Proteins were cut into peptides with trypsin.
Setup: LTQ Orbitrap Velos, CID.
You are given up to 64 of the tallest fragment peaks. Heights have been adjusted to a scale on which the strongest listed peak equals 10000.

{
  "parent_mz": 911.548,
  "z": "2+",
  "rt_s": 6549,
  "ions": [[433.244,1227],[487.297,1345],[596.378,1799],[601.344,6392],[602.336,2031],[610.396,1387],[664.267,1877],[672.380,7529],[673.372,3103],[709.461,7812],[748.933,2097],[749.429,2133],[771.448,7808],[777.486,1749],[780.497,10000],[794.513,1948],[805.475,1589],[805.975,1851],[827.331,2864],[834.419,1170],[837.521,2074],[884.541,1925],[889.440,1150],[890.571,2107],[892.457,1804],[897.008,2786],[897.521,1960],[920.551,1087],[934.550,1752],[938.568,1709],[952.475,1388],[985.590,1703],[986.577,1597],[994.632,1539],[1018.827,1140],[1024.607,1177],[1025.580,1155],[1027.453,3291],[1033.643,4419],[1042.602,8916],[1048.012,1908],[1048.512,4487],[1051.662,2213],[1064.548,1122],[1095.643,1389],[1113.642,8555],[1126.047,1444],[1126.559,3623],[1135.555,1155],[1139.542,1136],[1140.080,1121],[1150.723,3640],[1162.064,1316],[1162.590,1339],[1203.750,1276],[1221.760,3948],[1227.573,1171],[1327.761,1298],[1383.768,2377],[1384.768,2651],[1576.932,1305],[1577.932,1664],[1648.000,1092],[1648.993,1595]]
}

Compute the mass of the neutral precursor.
The expression (m/z − 1.00728) × 2 evaluates to 1821.081 Da.

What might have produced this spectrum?
IVILGGGVAGTIVANQLAR
Certainty: 99%
Alternatives: nothing close

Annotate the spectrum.
y4 (487.297), y5 (601.344), b7 (610.396), y6 (672.380), b8 (709.461), y16 2+ (748.933), y16 2+ iso1 (749.429), y7 (771.448), b9 (780.497), y17 2+ (805.475), y17 2+ iso1 (805.975), b10 (837.521), y8 (884.541), b11-H2O (920.551), b11 (938.568), y9 (985.590), y10-NH3 (1025.580), b12-H2O (1033.643), y10 (1042.602), b12 (1051.662), y11 (1113.642), b13 (1150.723), b14-H2O (1203.750), b14 (1221.760), y15 (1383.768), y15 iso1 (1384.768), b17 (1576.932), b17 iso1 (1577.932), b18 (1648.000), b18 iso1 (1648.993)

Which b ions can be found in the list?
b7, b8, b9, b10, b11, b12, b13, b14, b17 and b18.

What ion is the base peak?
That's b9 at m/z 780.497, in other words the first 9 residues (IVILGGGVA), charge 1+.